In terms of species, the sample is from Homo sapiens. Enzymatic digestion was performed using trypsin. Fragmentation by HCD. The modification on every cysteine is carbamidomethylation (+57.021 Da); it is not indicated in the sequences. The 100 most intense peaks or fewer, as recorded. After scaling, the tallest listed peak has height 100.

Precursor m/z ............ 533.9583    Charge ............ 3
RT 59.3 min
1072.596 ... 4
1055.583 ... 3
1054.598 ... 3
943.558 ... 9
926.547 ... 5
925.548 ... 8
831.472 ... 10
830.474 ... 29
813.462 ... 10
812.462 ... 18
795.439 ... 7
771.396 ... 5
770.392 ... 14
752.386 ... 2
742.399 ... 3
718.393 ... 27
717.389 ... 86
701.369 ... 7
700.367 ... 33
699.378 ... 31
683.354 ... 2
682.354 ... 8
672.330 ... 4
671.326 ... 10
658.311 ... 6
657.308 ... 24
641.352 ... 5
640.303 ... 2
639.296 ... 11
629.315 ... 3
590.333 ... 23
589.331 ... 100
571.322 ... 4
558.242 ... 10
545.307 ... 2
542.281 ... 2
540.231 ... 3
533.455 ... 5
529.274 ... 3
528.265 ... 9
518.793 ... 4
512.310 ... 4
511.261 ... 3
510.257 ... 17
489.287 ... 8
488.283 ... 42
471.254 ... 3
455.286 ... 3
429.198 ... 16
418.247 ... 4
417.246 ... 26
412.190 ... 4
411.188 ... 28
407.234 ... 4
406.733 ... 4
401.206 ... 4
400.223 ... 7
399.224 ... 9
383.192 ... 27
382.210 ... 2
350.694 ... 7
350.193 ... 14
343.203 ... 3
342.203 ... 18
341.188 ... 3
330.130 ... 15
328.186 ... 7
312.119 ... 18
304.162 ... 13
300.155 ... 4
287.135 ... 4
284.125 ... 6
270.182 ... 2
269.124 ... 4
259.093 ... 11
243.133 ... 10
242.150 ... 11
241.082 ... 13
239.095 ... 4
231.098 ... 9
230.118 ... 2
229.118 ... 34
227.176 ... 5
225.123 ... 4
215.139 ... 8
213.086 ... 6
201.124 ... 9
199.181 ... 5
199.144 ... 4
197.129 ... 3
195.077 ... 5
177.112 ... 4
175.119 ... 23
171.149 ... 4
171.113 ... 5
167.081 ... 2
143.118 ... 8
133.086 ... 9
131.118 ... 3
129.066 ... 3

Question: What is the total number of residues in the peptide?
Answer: 14 residues.

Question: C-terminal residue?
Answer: Arginine [R].

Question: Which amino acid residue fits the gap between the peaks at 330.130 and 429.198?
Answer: Spacing 99.068 -> valine (V), residue mass 99.068.

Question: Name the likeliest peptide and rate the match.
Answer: EEAVVEILQTALER 99%

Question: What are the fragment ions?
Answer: 143.118 = int. AV-CO | 171.113 = int. AV | 171.149 = int. VV-CO | 175.119 = y1 | 199.144 = int. VV | 199.181 = int. IL-CO | 201.124 = int. VE-CO | 215.139 = int. EI-CO | 225.123 = int. EI-H2O | 227.176 = int. IL | 229.118 = int. VE | 231.098 = a2 | 241.082 = b2-H2O | 242.150 = int. LQ | 243.133 = int. EI | 259.093 = b2 | 270.182 = int. AVV | 287.135 = y2-NH3 | 300.155 = int. EAV | 304.162 = y2 | 312.119 = b3-H2O | 328.186 = int. VVE | 330.130 = b3 | 342.203 = int. VEI | 343.203 = int. VEI M+1 | 350.193 = y6-H2O 2+ | 350.694 = y6-H2O 2+ M+1 | 399.224 = int. EAVV | 401.206 = a4 | 406.733 = y7-H2O 2+ | 407.234 = y7-H2O 2+ M+1 | 411.188 = b4-H2O | 412.190 = b4-H2O M+1 | 417.246 = y3 | 418.247 = y3 M+1 | 429.198 = b4 | 455.286 = int. VEIL | 471.254 = y4-NH3 | 488.283 = y4 | 489.287 = y4 M+1 | 510.257 = b5-H2O | 511.261 = b5-H2O M+1 | 528.265 = b5 | 571.322 = y5-H2O | 589.331 = y5 | 590.333 = y5 M+1 | 629.315 = a6 | 639.296 = b6-H2O | 640.303 = b6-H2O M+1 | 657.308 = b6 | 658.311 = b6 M+1 | 699.378 = y6-H2O | 700.367 = y6-NH3 | 701.369 = y6-NH3 M+1 | 717.389 = y6 | 718.393 = y6 M+1 | 742.399 = a7 | 752.386 = b7-H2O | 770.392 = b7 | 771.396 = b7 M+1 | 812.462 = y7-H2O | 813.462 = y7-H2O M+1 | 830.474 = y7 | 831.472 = y7 M+1 | 925.548 = y8-H2O | 926.547 = y8-H2O M+1 | 943.558 = y8 | 1054.598 = y9-H2O | 1055.583 = y9-NH3 | 1072.596 = y9